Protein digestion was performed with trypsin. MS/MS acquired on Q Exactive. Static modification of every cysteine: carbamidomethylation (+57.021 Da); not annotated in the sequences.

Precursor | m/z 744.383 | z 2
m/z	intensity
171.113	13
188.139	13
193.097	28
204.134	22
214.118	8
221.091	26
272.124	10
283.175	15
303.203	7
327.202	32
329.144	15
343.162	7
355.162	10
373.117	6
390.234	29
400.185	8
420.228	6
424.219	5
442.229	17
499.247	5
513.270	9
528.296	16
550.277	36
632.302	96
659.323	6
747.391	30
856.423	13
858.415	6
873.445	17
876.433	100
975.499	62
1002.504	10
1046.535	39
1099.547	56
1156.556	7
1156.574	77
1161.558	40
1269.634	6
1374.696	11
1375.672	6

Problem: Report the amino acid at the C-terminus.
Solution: The residue is lysine (K).

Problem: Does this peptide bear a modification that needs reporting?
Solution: Yes. Modification list: formylation on K3.

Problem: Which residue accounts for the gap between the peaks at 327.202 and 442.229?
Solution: The interval measures 115.027 and matches aspartate (D), residue mass 115.027.

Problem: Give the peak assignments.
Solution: 204.13 y2 | 303.20 y3 | 390.23 y4 | 747.39 y7 | 876.43 y8 | 975.50 y9 | 1046.54 y10 | 1161.56 y11 | 659.32 y12²⁺ | 171.11 b2 | 327.20 b3 | 442.23 b4 | 513.27 b5 | 858.42 y8-H2O | 424.22 b4-H2O | 214.12 int(GK[+27.9949]) | 272.12 int(K[+27.9949]D) | 329.14 int(GK[+27.9949]D) | 343.16 int(K[+27.9949]DA) | 400.19 int(GK[+27.9949]DA)

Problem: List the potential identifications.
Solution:
* LGK[+27.9949]DAVEDLESVGK | high, 90%

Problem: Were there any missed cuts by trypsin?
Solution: Zero.